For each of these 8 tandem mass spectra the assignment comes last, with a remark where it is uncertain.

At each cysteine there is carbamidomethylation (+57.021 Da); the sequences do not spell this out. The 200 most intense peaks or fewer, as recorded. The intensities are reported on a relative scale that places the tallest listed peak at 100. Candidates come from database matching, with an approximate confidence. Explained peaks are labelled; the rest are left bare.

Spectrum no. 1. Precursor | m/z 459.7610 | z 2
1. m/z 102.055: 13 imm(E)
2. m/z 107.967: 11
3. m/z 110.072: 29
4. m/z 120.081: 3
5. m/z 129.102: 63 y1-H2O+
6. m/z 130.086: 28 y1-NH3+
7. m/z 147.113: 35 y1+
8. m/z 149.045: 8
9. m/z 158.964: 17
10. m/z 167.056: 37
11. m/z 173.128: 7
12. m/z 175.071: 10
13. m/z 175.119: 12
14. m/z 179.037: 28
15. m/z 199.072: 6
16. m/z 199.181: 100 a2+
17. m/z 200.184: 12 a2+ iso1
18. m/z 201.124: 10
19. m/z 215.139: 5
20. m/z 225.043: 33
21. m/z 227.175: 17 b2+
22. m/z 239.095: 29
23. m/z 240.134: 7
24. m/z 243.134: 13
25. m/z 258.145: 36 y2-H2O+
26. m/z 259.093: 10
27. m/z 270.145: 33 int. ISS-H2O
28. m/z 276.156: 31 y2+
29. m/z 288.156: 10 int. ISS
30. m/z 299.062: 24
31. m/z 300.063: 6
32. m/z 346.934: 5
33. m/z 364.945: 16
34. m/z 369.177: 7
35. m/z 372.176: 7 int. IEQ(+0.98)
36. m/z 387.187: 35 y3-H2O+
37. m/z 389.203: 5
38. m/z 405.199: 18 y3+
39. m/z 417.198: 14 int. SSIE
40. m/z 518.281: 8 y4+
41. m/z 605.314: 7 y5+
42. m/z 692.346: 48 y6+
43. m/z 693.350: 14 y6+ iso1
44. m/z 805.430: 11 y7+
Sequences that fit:
1. IISSIEQ(+0.98)K (0.90)
2. ILSSIEQ(+0.98)K (0.10)
Mods: deamidation on Q7
Elemental formula: C40H71N9O15
Share of listed intensity explained: 62%
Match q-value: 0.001

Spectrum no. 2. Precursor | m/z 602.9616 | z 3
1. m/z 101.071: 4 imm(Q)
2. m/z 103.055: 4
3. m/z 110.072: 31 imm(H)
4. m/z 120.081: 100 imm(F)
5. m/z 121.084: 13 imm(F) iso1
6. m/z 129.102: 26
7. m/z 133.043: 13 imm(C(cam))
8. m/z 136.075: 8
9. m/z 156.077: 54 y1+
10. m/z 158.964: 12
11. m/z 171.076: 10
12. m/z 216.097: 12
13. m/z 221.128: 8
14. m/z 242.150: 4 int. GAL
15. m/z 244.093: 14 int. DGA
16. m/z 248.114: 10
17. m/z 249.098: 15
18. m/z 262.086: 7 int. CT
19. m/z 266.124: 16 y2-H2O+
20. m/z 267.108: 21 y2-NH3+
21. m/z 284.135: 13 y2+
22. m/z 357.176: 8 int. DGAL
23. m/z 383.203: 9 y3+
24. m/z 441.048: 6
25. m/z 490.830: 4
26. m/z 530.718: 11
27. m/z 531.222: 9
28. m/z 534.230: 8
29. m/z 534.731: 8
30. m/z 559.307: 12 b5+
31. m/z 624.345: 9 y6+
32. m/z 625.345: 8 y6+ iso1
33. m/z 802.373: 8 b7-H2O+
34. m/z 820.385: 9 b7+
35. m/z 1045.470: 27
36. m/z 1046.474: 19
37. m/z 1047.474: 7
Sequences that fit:
1. KTETVCTFTDGALVQH (0.90)
Mods: only the fixed ones
Elemental formula: C77H123N21O27S
Share of listed intensity explained: 63%
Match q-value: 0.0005

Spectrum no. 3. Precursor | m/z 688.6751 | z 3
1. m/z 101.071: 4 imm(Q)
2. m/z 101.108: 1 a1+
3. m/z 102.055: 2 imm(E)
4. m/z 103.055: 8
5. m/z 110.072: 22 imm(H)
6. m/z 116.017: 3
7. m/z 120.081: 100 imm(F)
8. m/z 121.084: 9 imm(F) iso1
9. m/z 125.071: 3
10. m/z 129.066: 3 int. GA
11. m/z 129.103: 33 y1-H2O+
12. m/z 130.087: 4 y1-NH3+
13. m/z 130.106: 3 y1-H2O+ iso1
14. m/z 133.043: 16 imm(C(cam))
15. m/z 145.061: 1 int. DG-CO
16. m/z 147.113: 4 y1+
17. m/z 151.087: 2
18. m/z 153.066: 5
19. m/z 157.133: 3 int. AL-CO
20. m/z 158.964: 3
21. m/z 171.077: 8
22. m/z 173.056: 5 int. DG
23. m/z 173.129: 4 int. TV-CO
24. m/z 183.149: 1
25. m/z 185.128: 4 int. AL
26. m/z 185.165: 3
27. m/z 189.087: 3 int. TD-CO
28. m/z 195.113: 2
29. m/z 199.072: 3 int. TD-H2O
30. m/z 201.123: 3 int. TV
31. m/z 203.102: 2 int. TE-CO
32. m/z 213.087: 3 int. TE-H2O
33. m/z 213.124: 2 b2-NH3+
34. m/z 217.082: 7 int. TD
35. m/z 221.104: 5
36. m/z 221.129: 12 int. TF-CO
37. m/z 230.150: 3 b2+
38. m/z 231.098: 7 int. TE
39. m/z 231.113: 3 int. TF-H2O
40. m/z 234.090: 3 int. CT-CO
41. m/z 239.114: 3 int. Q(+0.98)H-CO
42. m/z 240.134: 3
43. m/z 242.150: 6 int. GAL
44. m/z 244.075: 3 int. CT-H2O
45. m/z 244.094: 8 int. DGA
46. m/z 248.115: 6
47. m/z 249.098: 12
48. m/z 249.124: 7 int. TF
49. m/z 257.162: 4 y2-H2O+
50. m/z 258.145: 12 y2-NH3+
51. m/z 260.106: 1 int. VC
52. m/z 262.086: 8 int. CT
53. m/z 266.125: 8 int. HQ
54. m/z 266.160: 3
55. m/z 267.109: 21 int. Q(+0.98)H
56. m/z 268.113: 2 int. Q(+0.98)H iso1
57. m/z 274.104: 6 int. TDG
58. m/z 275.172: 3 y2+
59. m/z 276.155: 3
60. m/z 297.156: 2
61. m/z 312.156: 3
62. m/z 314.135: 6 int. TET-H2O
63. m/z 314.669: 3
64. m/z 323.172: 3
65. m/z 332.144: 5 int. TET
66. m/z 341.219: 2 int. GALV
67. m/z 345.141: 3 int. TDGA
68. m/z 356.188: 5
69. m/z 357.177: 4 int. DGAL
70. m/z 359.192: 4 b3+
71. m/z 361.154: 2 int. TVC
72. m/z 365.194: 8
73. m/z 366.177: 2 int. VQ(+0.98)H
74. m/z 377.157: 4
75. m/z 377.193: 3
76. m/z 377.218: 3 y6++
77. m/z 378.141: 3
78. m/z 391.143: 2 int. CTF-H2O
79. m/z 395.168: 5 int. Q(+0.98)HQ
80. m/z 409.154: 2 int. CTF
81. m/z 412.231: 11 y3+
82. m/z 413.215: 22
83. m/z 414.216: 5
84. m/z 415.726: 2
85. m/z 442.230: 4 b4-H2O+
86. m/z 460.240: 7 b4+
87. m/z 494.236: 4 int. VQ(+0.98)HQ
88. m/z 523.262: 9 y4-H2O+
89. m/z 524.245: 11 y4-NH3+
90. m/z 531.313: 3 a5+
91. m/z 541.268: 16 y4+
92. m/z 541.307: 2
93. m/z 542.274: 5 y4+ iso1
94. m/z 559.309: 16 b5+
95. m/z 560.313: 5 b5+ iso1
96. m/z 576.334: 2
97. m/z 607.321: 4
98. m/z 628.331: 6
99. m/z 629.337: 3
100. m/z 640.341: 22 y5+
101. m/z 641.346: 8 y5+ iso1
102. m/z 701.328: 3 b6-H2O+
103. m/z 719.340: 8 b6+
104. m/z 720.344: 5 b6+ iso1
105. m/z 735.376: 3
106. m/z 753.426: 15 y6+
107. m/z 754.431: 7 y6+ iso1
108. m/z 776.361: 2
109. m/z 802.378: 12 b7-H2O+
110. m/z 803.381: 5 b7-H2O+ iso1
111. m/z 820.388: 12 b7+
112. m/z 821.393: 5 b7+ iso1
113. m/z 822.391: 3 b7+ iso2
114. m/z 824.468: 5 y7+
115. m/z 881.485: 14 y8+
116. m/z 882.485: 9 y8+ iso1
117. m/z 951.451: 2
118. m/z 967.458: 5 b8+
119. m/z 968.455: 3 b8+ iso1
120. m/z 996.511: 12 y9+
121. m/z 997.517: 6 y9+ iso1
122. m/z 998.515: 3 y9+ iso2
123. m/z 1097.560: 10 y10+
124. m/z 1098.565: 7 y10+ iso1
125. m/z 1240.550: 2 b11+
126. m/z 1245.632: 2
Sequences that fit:
1. KTETVCTFTDGALVQ(+0.98)HQK (0.50)
2. KTETVCTFTDGALVQHQ(+0.98)K (0.45)

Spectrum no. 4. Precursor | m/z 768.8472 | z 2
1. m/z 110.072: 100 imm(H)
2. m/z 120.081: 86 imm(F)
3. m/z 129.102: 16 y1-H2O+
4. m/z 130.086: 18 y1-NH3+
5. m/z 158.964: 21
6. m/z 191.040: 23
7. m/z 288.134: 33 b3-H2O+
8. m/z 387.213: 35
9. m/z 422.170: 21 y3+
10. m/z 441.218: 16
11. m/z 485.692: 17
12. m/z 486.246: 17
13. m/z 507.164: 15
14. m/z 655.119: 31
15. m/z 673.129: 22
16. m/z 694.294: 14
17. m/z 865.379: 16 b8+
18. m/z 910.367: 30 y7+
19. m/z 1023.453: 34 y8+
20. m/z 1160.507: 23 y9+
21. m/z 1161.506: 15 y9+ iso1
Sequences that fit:
1. GTFAHLSELHCDK with a sodium ion in place of a proton (+21.982 Da) (unlocalised) (0.40)

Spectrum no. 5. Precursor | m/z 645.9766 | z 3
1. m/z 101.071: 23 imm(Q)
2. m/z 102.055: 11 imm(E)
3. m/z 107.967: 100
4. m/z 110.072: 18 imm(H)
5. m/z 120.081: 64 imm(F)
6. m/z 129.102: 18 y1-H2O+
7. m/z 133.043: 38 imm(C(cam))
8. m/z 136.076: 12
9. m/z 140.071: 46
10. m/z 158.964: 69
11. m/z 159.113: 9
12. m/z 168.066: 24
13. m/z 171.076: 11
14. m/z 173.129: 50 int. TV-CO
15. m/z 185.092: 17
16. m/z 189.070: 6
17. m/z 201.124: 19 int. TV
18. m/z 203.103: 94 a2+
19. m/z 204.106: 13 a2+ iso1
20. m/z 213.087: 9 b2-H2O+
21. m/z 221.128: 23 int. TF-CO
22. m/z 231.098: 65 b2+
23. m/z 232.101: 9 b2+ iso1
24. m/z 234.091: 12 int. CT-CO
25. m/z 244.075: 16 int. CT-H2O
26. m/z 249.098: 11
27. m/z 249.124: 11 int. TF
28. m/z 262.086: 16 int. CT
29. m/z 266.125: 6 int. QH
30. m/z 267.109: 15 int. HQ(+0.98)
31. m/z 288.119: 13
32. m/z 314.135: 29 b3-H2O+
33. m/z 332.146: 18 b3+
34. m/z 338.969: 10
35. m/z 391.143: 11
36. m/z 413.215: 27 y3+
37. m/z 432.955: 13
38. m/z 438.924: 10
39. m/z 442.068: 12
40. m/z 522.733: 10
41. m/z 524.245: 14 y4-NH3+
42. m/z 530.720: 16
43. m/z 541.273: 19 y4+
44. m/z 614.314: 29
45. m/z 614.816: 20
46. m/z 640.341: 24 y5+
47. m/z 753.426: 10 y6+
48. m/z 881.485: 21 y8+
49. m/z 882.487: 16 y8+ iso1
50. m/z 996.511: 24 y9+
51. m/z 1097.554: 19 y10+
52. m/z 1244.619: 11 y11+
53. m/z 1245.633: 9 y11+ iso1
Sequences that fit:
1. TETVCTFTDGALVQHQ(+0.98)K (0.95)
Mods: deamidation on Q16
Elemental formula: C82H130N22O30S
Share of listed intensity explained: 63%
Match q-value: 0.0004

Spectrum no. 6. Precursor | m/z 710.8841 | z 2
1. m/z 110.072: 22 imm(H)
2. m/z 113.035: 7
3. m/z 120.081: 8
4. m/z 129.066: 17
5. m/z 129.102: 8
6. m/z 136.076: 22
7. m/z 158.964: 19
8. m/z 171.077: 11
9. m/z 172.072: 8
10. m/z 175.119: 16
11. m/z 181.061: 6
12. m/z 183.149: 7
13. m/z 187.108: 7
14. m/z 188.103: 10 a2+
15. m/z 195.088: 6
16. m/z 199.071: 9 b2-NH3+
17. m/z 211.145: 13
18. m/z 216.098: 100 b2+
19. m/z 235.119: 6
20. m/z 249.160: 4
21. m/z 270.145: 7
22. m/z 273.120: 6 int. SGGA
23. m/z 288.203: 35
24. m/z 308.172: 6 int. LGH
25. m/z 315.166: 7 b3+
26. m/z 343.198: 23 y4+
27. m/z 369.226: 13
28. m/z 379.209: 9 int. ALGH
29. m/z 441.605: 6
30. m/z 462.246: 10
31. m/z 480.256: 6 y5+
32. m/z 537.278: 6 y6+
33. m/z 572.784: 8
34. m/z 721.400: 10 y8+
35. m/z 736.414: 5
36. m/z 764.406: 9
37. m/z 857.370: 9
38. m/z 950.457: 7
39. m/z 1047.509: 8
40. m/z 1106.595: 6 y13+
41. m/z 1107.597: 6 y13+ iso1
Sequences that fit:
1. TNVSGGAIALGHPLGG (0.90)
Mods: none
Elemental formula: C61H101N19O20
Share of listed intensity explained: 44%
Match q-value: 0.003

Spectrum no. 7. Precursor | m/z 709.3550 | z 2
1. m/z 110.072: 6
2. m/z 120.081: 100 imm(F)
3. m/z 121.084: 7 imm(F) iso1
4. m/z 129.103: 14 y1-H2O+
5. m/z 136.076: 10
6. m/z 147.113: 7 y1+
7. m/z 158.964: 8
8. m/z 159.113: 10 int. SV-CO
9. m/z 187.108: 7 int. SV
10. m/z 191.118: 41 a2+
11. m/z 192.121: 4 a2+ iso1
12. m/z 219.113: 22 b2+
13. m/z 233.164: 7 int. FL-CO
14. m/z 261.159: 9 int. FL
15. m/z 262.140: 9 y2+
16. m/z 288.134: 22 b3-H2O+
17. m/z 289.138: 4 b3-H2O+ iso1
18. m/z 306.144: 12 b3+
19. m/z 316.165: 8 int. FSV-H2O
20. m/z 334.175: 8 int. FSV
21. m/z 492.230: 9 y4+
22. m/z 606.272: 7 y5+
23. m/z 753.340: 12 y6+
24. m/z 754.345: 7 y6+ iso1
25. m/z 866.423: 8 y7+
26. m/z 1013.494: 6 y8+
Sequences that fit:
1. AFSVFLFNTEN(+0.98)K (0.95)
Mods: deamidation on N11
Elemental formula: C67H96N14O20
Share of listed intensity explained: 93%
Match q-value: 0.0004

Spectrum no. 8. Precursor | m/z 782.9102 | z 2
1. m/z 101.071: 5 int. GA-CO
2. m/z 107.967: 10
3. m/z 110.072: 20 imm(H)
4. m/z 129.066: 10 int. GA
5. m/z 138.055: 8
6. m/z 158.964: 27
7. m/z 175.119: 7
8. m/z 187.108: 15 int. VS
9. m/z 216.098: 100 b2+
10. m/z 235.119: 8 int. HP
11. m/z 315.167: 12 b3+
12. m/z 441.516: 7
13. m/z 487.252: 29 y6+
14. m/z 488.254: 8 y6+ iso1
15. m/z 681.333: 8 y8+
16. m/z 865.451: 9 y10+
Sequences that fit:
1. TNVSGGAIALGHPLGGSG (0.90)
Mods: none
Elemental formula: C66H109N21O23
Share of listed intensity explained: 79%
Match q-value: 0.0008

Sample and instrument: Origin (species): Rattus norvegicus. Protease: trypsin.